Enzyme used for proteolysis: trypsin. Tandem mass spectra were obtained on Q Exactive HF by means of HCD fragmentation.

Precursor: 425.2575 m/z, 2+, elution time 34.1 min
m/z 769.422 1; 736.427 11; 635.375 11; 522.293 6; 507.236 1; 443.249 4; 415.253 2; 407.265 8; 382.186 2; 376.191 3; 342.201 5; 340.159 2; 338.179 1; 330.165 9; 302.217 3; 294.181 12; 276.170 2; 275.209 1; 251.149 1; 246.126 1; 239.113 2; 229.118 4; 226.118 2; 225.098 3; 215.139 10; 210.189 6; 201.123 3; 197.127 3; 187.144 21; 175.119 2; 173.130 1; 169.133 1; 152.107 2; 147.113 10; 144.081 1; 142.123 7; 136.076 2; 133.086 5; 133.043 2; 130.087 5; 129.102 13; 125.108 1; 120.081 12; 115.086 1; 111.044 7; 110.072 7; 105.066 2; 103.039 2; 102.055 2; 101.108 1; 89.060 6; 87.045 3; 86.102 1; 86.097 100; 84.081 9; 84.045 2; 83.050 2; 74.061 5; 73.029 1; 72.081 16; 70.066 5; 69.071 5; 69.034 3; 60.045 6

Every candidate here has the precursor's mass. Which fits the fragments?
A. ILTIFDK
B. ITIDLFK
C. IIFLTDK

Choose B, ITIDLFK.

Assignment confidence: 99%
Explained peaks: imm. T at 74.061, imm. K-NH3 at 84.081, imm. L/I at 86.097, imm. K at 101.108, imm. F at 120.081, y1-H2O at 129.102, y1-NH3 at 130.087, y1 at 147.113, a2 at 187.144, b2-H2O at 197.127, internal ID-CO at 201.123, b2 at 215.139, internal ID at 229.118, y2-H2O at 276.170, y2 at 294.181, internal TID at 330.165, internal IDL at 342.201, y3 at 407.265, a4 at 415.253, b4 at 443.249, y4 at 522.293, y5 at 635.375, y6 at 736.427